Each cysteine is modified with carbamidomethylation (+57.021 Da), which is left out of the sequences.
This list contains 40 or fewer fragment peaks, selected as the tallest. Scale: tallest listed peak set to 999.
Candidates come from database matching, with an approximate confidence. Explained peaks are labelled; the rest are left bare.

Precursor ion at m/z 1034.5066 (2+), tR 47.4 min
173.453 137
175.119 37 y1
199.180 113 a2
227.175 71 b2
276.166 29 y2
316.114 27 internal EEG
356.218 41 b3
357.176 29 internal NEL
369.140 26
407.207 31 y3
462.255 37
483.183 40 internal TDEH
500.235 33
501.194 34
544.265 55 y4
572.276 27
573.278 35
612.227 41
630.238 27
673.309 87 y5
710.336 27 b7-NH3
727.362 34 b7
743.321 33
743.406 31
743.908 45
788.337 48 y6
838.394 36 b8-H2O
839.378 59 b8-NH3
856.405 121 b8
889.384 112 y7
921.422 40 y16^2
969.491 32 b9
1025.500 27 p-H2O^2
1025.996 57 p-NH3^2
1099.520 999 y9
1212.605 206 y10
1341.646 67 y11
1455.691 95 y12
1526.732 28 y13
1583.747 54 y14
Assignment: LIEEGANELPITDEHMTR, 99%
Modifications: none; Calculated monoisotopic mass: 2066.9943 Da; Precursor mass error: +2.1 ppm; Bonds covered: 15 of 17; Protein: UDP-N-acetylglucosamine 4,6-dehydratase (pseB, A0AA86ARF8); Taxon: Sulfurospirillum multivorans; Observed mass: 2066.999 Da

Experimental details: Species in the dataset: Sulfurospirillum multivorans and Sulfurospirillum cavolei NBRC 109482. The sample: material: cells; extract: crude extract, short SDS gel cleanup. Peptides were generated by digestion with trypsin. Mass spectrometer Orbitrap Fusion, fragmentation HCD.